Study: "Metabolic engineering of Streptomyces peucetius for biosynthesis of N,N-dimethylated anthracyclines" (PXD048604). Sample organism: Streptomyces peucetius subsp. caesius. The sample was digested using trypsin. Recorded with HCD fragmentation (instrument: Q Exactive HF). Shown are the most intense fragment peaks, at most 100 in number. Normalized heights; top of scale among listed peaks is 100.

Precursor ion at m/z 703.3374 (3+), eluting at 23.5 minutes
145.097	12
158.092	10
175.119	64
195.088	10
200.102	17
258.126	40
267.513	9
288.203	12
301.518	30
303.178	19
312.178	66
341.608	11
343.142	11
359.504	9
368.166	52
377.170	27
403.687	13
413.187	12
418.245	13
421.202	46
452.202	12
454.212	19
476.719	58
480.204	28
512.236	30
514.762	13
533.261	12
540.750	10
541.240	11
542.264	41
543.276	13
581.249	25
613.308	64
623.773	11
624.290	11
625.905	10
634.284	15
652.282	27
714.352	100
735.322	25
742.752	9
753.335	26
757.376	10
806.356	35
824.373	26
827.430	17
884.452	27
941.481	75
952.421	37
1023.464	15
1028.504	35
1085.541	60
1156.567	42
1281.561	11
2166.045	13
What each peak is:
158.09 y1-NH3
175.12 y1
195.09 internal GH
200.10 internal AQ
258.13 a2
312.18 y2
343.14 b3
368.17 b7-H2O++
377.17 b7++
403.69 b8-H2O++
476.72 b9++
480.20 b4
512.24 b10++
514.76 y10++
540.75 b11++
542.26 y4
543.28 y11++
581.25 b5
613.31 y5
624.29 a6
634.28 b6-H2O
652.28 b6
714.35 y6
735.32 b7-H2O
753.34 b7
806.36 b8-H2O
824.37 b8
827.43 y7
884.45 y8
941.48 y9
952.42 b9
1023.46 b10
1028.50 y10
1085.54 y11
1156.57 y12
1281.56 b14
Likeliest peptide: [Carbamidomethyl]-PMGHTATAQAGSGGLTATEHR, leaning, 75%